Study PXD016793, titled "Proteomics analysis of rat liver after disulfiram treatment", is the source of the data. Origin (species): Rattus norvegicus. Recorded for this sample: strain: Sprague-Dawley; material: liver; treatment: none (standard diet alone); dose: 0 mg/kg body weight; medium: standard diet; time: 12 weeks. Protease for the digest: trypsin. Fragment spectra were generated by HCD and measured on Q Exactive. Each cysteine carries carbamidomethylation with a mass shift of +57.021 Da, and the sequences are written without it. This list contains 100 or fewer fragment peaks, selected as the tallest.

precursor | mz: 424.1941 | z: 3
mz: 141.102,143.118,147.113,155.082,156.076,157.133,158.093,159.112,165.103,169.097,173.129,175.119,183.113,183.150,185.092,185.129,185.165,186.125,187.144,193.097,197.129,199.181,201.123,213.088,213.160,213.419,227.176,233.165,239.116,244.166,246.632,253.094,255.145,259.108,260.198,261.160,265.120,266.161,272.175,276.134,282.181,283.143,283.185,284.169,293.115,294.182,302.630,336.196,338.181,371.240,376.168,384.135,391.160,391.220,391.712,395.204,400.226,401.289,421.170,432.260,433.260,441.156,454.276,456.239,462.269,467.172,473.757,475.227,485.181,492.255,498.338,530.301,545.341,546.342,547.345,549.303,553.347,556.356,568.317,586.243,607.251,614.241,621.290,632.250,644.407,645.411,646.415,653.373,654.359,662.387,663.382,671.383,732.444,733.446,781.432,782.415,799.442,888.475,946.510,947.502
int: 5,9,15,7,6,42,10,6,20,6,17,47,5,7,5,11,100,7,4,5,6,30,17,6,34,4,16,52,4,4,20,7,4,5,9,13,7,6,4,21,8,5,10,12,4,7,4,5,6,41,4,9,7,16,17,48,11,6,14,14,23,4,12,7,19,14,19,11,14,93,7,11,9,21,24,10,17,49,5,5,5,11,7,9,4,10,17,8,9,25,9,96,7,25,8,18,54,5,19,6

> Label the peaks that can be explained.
{"158.09": "y1-NH3", "175.12": "y1", "246.63": "y4^2+", "338.18": "y2", "384.14": "b3", "395.20": "y3", "467.17": "b4-H2O", "475.23": "y4-NH3", "485.18": "b4", "492.26": "y4", "614.24": "b5-H2O", "632.25": "b5"}

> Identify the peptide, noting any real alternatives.
MDHTFFPGYR (prob. 0.99)

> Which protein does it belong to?
Xanthine dehydrogenase/oxidase (Xdh, P22985), residues 384 to 393.

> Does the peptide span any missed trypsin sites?
Missed sites: 0.

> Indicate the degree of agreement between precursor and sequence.
The deviation from the calculated m/z of 424.1940 is +0.3 ppm.

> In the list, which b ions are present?
b3, b4 and b5.